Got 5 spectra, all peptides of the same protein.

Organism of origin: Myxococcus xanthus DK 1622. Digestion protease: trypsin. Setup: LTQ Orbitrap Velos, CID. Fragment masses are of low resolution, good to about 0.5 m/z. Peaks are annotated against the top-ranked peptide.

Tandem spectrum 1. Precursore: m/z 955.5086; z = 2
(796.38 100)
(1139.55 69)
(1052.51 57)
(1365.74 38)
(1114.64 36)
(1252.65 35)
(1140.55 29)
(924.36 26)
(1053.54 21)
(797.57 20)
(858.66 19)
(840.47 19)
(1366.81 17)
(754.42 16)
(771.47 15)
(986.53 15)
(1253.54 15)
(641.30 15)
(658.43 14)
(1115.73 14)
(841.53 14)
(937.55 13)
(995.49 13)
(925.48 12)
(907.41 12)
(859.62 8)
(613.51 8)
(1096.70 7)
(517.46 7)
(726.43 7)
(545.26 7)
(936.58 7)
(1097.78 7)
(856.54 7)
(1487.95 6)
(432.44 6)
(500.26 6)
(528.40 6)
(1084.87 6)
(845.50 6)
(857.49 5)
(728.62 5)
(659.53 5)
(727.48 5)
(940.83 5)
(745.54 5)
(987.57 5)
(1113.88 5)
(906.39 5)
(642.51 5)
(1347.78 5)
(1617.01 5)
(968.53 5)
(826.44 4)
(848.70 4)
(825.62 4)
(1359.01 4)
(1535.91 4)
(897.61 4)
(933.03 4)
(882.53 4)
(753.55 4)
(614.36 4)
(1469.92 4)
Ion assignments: [(796.38, "y6"), (924.36, "y7 +Q"), (995.49, "y8 +A"), (1052.51, "y9 +G"), (1139.55, "y10 +S"), (1252.65, "y11 +L"), (1365.74, "y12 +L"), (1535.91, "y14 +GI"), (825.62, "y15 2+ +N"), (545.26, "b5"), (658.43, "b6 +L"), (771.47, "b7 +L"), (858.66, "b8 +S"), (986.53, "b10 +GA"), (1114.64, "b11 +Q"), (906.39, "y7-H2O"), (907.41, "y7-NH3"), (1347.78, "y12-H2O"), (528.40, "b5-NH3"), (641.30, "b6-NH3"), (753.55, "b7-H2O"), (754.42, "b7-NH3"), (840.47, "b8-H2O"), (897.61, "b9-H2O"), (968.53, "b10-H2O"), (1096.70, "b11-H2O"), (1469.92, "b14-H2O"), (517.46, "a5"), (659.53, "b6 isotope"), (797.57, "y6 isotope"), (859.62, "b8 isotope"), (925.48, "y7 isotope"), (987.57, "b10 isotope"), (1053.54, "y9 isotope"), (1115.73, "b11 isotope"), (1140.55, "y10 isotope"), (1253.54, "y11 isotope"), (1366.81, "y12 isotope")]
Putative IDs:
* FINGILLSGAQPFEEFK [0.99]

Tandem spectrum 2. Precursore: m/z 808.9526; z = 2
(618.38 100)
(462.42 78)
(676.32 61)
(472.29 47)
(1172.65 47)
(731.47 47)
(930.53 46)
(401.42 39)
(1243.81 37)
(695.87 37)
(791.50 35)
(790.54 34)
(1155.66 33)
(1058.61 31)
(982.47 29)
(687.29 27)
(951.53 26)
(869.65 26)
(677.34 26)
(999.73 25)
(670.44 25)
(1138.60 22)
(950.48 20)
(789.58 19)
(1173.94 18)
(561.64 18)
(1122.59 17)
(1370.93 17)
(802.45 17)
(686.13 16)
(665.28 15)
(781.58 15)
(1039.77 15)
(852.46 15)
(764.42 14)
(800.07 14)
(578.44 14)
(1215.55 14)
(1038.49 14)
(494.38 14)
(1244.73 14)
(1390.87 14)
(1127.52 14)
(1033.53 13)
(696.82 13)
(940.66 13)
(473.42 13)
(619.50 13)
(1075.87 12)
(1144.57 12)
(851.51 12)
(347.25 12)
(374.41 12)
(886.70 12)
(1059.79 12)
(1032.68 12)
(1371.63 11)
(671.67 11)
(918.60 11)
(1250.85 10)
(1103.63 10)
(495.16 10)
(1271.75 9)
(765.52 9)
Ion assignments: [(347.25, "y3 +SLK"), (462.42, "y4 +D"), (618.38, "y6 +GV"), (731.47, "y7 +L"), (802.45, "y8 +A"), (930.53, "y9 +Q"), (1058.61, "y10 +Q"), (1172.65, "y11 +N"), (1243.81, "y12 +A"), (1390.87, "y13 +F"), (695.87, "y13 2+"), (374.41, "b3 +LLF"), (999.73, "b9"), (1155.66, "b11 +GV"), (670.44, "b6-NH3"), (982.47, "b9-NH3"), (1138.60, "b11-NH3"), (800.07, "prec-H2O 2+"), (619.50, "y6 isotope"), (1059.79, "y10 isotope"), (1244.73, "y12 isotope")]
Putative IDs:
* LLFANQQALGVDSLK [0.99]

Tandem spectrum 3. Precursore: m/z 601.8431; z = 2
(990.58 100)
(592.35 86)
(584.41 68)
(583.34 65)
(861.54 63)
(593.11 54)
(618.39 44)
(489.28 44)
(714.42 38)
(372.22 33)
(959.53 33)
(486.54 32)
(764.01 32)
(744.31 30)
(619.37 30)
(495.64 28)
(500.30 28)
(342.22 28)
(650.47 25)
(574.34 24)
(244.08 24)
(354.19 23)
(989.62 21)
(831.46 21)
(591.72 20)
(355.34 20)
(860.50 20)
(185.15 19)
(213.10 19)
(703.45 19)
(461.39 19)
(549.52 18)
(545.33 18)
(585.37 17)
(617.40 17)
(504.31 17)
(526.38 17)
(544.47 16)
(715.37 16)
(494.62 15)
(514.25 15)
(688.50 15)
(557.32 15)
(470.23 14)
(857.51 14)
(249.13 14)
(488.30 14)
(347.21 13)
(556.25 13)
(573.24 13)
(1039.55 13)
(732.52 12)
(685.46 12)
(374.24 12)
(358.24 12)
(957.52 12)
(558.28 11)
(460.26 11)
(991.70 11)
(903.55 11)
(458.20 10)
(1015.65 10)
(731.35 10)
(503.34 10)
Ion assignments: [(244.08, "y2 +PK"), (372.22, "y3 +Q"), (500.30, "y4 +Q"), (714.42, "y6 +LT"), (861.54, "y7 +F"), (990.58, "y8 +E"), (545.33, "y9 2+ +V"), (213.10, "b2 +IV"), (342.22, "b3 +E"), (489.28, "b4 +F"), (703.45, "b6 +LT"), (831.46, "b7 +Q"), (959.53, "b8 +Q"), (354.19, "y3-H2O"), (685.46, "b6-H2O"), (1039.55, "b9-NH3"), (185.15, "a2"), (574.34, "a5"), (592.35, "prec-H2O 2+"), (715.37, "y6 isotope"), (991.70, "y8 isotope")]
Putative IDs:
* IVEFLTQQPK [0.99]

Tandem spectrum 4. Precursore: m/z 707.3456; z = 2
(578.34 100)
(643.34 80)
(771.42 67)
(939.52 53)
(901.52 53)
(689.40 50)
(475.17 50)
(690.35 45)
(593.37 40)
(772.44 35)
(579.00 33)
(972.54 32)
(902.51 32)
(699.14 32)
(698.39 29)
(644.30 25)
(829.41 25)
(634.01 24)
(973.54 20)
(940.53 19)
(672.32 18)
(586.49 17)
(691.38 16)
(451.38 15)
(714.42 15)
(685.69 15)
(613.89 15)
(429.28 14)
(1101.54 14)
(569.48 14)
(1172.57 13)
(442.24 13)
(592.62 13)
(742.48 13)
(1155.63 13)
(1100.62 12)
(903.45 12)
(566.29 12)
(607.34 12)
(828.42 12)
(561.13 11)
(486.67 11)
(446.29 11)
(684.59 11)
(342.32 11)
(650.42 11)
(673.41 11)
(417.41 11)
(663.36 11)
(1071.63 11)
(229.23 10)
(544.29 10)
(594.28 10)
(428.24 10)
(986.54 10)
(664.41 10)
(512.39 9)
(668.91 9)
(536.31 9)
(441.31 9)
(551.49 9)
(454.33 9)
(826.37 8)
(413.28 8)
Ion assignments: [(475.17, "y4"), (643.34, "y6 +PA"), (742.48, "y7 +V"), (1100.62, "y10 +DDK"), (607.34, "y11 2+ +I"), (429.28, "b4"), (544.29, "b5 +D"), (672.32, "b6 +K"), (771.42, "b7 +V"), (939.52, "b9 +PA"), (569.48, "b11 2+ +PT"), (634.01, "b12 2+ +E"), (698.39, "prec-H2O 2+"), (644.30, "y6 isotope"), (772.44, "b7 isotope"), (940.53, "b9 isotope")]
Putative IDs:
* AEIDDKVPAPTEE [0.99]

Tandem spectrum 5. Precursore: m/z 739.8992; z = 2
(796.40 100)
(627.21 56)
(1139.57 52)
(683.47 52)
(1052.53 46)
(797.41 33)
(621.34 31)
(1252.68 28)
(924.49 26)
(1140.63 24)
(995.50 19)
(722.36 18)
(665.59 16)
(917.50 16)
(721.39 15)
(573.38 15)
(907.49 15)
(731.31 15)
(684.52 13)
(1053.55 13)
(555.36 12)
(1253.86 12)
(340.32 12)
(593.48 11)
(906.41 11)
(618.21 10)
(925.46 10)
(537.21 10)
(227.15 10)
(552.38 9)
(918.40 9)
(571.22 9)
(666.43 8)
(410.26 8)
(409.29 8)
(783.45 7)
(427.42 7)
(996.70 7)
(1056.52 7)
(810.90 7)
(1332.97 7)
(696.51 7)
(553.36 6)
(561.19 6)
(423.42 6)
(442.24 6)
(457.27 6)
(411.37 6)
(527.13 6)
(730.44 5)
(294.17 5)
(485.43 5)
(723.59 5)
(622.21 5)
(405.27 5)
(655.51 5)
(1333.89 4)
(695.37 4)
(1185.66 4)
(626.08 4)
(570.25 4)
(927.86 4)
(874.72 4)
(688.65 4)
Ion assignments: [(294.17, "y2 +FK"), (423.42, "y3 +E"), (552.38, "y4 +E"), (796.40, "y6 +PF"), (924.49, "y7 +Q"), (995.50, "y8 +A"), (1052.53, "y9 +G"), (1139.57, "y10 +S"), (570.25, "y10 2+"), (1252.68, "y11 +L"), (627.21, "y11 2+"), (227.15, "b2 +IL"), (340.32, "b3 +L"), (427.42, "b4 +S"), (555.36, "b6 +GA"), (683.47, "b7 +Q"), (1056.52, "b10 +PFE"), (1185.66, "b11 +E"), (405.27, "y3-H2O"), (906.41, "y7-H2O"), (907.49, "y7-NH3"), (409.29, "b4-H2O"), (410.26, "b4-NH3"), (655.51, "a7"), (684.52, "b7 isotope"), (797.41, "y6 isotope"), (925.46, "y7 isotope"), (996.70, "y8 isotope"), (1053.55, "y9 isotope"), (1140.63, "y10 isotope"), (1253.86, "y11 isotope")]
Putative IDs:
* ILLSGAQPFEEFK [0.99]

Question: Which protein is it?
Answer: Lipoprotein (MXAN_4966, Q1D2K1).

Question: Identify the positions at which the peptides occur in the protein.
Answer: AEIDDKVPAPTEE (110-122), IVEFLTQQPK (148-157), LLFANQQALGVDSLK (274-288), FINGILLSGAQPFEEFK (333-349), ILLSGAQPFEEFK (337-349).

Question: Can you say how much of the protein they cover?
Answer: 55 out of 361 residues (15%).